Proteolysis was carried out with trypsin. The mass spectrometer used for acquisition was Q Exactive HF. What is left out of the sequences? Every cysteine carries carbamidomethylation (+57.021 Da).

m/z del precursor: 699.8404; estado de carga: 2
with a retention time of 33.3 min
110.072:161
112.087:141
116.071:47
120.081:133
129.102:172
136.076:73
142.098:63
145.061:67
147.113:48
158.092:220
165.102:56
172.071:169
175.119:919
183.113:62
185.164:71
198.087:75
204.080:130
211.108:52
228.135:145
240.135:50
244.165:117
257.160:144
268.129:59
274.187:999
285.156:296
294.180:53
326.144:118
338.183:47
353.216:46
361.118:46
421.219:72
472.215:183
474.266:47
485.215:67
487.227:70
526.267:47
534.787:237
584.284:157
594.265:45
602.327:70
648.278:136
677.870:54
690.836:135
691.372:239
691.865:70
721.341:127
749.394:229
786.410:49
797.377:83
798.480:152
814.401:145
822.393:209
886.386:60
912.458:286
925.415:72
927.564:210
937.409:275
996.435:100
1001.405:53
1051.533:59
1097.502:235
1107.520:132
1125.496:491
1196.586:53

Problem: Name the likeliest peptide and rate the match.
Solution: GSADRYFQAEVR, 99%

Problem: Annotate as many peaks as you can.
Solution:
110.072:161 none
112.087:141 imm(R-NH3)
116.071:47 none
120.081:133 imm(F)
129.102:172 none
136.076:73 imm(Y)
142.098:63 none
145.061:67 b2
147.113:48 none
158.092:220 y1-NH3
165.102:56 none
172.071:169 none
175.119:919 y1
183.113:62 none
185.164:71 none
198.087:75 b3-H2O
204.080:130 none
211.108:52 none
228.135:145 none
240.135:50 none
244.165:117 none
257.160:144 y2-NH3
268.129:59 none
274.187:999 y2
285.156:296 none
294.180:53 none
326.144:118 none
338.183:47 none
353.216:46 none
361.118:46 none
421.219:72 none
472.215:183 none
474.266:47 y4
485.215:67 none
487.227:70 b5
526.267:47 y8-NH3(2+)
534.787:237 y8(2+)
584.284:157 none
594.265:45 none
602.327:70 y5
648.278:136 none
677.870:54 none
690.836:135 precursor-H2O(2+)
691.372:239 none
691.865:70 none
721.341:127 none
749.394:229 y6
786.410:49 none
797.377:83 none
798.480:152 none
814.401:145 none
822.393:209 none
886.386:60 none
912.458:286 y7
925.415:72 b8
927.564:210 none
937.409:275 none
996.435:100 none
1001.405:53 none
1051.533:59 y8-NH3
1097.502:235 a10
1107.520:132 none
1125.496:491 b10
1196.586:53 none

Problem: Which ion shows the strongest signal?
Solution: The ion at m/z 274.187 is y2, corresponding to the last 2 residues (VR), charge 1+.

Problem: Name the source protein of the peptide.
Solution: Inosine-5'-monophosphate dehydrogenase (guaB, A0A1I7NJT1, Hyphomicrobium facile), residues 411 to 422; the same sequence is also encoded elsewhere (other genes: 1).